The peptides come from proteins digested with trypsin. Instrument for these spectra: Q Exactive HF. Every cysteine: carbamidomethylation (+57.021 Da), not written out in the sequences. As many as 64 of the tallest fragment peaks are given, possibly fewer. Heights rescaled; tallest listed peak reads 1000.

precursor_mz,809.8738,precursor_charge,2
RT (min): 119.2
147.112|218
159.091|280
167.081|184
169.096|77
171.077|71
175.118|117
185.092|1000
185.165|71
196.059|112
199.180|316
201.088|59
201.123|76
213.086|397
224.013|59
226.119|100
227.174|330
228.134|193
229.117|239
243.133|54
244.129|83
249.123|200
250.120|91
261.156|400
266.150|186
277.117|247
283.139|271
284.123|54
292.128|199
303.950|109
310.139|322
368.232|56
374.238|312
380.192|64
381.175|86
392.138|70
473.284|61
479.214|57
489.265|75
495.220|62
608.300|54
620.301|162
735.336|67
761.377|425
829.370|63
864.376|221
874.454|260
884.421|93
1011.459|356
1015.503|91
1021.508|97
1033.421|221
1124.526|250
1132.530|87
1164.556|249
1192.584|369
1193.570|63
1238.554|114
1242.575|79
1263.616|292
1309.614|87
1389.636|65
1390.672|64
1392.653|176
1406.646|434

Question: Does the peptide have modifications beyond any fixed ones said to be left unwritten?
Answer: No modification to report.

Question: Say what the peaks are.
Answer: y1 +K at 147.112, y2 +N at 261.156, y3 +L at 374.238, y4 +D at 489.265, y5 +M at 620.301, y6 +D at 735.336, y7 +E at 864.376, y8 +F at 1011.459, y9 +L at 1124.526, y10 +N at 1238.554, y11 +A at 1309.614, y12 +P at 1406.646, b2 +DP at 213.086, b3 +P at 310.139, b4 +A at 381.175, b5 +N at 495.220, b6 +L at 608.300, b8 +FE at 884.421, y2-NH3 at 244.129, y12-NH3 at 1389.636, b3-H2O at 292.128, a2 at 185.092, int. PA at 169.096, int. DL-CO at 201.123, int. NL at 228.134, int. DL at 229.117, int. FE-CO at 249.123, int. PPA at 266.150, int. FE at 277.117, int. PAN at 283.139, int. PPAN at 380.192

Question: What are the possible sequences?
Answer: {"DPPANLFEDMDLNK": "99%"}

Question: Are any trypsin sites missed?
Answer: No, none.

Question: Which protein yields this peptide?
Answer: Peptidyl-prolyl cis-trans isomerase FKBP10 (FKBP10, Q96AY3), residues 500 to 513.

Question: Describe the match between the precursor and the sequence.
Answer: Calc. m/z 809.8745, error -0.9 ppm.

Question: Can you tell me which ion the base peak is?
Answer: The ion at m/z 185.092 is a2, corresponding to the first 2 residues (DP), charge 1+, minus CO.